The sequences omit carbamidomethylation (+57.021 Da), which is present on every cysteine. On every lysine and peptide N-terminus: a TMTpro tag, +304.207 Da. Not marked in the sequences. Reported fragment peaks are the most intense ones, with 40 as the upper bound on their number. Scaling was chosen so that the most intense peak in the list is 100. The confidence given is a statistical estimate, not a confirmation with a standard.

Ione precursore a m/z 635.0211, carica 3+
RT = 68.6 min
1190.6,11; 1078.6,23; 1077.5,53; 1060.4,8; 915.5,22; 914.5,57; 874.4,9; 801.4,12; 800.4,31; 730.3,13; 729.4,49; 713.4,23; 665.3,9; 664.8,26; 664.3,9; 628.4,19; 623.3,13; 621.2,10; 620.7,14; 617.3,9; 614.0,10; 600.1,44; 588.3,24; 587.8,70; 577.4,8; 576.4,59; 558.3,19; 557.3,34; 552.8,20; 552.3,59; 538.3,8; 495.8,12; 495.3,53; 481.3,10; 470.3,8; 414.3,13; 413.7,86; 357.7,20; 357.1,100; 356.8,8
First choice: ATVHLYNATAPVWR (0.99)
Molecular formula: C82[13C]7H136N22[15N]2O22
Theoretical neutral mass: 1902.0437 Da
Error: -1.1 ppm
Bond coverage: 8 of 13
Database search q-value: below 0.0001
Peak annotations: b4²⁺ at 357.1 | b5²⁺ at 413.7 | b6²⁺ at 495.3 | b7²⁺ at 552.3 | y4 at 557.3 | b3 at 576.4 | b3 isotope at 577.4 | b8²⁺ at 587.8 | y5 at 628.4 | y11²⁺ at 664.3 | b4 at 713.4 | y6 at 729.4 | y6 isotope at 730.3 | y7 at 800.4 | y7 isotope at 801.4 | y8 at 914.5 | y8 isotope at 915.5 | y9 at 1077.5 | y9 isotope at 1078.6 | y10 at 1190.6

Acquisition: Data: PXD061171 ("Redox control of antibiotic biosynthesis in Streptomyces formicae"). This sample is of Streptomyces formicae origin. The sample: material: whole-cell biomass; medium: SFM agar; time: 5 days growth. The protease here was trypsin. Mass spectrometer Orbitrap Eclipse, fragmentation CID. Fragment masses are of low resolution, good to about 0.5 m/z.